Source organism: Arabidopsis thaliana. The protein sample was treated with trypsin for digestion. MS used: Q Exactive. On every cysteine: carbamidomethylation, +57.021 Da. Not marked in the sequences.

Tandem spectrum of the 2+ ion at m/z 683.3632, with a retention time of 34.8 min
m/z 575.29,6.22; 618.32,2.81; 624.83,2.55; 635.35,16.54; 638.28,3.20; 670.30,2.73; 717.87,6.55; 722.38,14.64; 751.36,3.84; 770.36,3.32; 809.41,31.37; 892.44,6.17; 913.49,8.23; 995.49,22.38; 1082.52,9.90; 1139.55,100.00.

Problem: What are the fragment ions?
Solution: 618.32 is y5-NH3, 635.35 is y5, 722.38 is y6, 809.41 is y7, 995.49 is y8, 1082.52 is y9, 1139.55 is y10

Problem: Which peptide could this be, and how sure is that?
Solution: LIGSWSSPYSLR
Assignment confidence: 99%

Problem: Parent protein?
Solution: Glutathione S-transferase U13 (GSTU13, Q9FUS6), residues 9 to 20; number of other genes with the same peptide: 1.

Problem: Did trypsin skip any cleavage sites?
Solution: Zero.

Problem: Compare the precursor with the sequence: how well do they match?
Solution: The computed m/z is 683.3617; the error is therefore +2.2 ppm.